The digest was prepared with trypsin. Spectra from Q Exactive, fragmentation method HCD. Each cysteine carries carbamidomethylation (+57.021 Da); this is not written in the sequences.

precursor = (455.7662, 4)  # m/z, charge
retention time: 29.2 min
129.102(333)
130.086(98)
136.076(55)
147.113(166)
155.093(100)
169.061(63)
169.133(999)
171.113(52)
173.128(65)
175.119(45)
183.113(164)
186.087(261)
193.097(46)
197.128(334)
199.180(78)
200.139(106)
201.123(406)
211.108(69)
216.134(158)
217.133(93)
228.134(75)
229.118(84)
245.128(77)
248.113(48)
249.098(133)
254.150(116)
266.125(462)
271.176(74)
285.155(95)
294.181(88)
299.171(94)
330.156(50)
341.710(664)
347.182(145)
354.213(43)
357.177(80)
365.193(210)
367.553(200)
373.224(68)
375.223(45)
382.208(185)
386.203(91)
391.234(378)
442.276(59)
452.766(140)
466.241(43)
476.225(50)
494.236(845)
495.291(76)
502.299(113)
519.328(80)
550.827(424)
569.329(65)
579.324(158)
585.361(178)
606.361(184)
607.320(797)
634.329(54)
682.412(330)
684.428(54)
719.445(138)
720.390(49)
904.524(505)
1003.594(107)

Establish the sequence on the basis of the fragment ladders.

The precursor's neutral mass is 1819.036 Da, given m/z 455.7662 and charge 4+.

y ions in order from the C-terminus, measured from water plus a proton (19.018):
y1 147.113: +128.095 = K
y2 294.181: +147.068 = F
y3 391.234: +97.053 = P
y4 519.328: +128.094 = K
y5 606.361: +87.033 = S
y6 719.445: +113.084 = L/I
y8 904.524: +185.079 = perhaps A + N, or G + Q (order unknown)
y9 1003.594: +99.070 = V
From the last y ion up to MH+: 816.45 = a gap that this step does not resolve

The b-ion series, read from the N-terminus, with a start of 1.007 (one proton):
b2 266.125: +265.118 = perhaps H + Q (order unknown)
b3 365.193: +99.068 = V
b4 494.236: +129.043 = E
b5 607.320: +113.084 = L/I

From b 607.320, y 1003.594 and the neutral mass: 210.14 = perhaps L/I + P (order unknown)

So far the sequence reads [265.118]VEL[210.14]V[185.079]LSKPFK, with masses in place of the unread parts. Mass does not tell L from I, so L stands for either.

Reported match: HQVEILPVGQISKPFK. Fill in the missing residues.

- HQ: calculated 265.117, observed 265.118
- LP: calculated 210.137, observed 210.14
- GQ: calculated 185.080, observed 185.079
Whole peptide: calculated 1819.036 Da, measured 1819.036.

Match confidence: 99%
Peak labels: y1 = 147.113, y2 = 294.181, y3 = 391.234, y4 = 519.328, y5 = 606.361, y6 = 719.445, y8 = 904.524, y8++ = 452.766, y9 = 1003.594, y9++ = 502.299, y10++ = 550.827, y10+++ = 367.553, b2 = 266.125, b3 = 365.193, b4 = 494.236, b5 = 607.320, y1-H2O = 129.102, y1-NH3 = 130.086, y3-H2O = 373.224, b2-H2O = 248.113, b2-NH3 = 249.098, b3-H2O = 347.182, b4-H2O = 476.225, a4 = 466.241, a5 = 579.324, internal-PV-CO = 169.133, internal-IS-CO = 173.128, internal-IS-H2O = 183.113, internal-GQ = 186.087, internal-PV = 197.128, internal-QV-CO = 200.139, internal-IS = 201.123, internal-VE-H2O = 211.108, internal-SK = 216.134, internal-PF-CO = 217.133, internal-QV = 228.134, internal-VE = 229.118, internal-PF = 245.128, internal-PVG = 254.150, internal-VGQ = 285.155, internal-GQI = 299.171, internal-QVE = 357.177, internal-PVGQ = 382.208, internal-GQIS = 386.203, internal-PVGQI = 495.291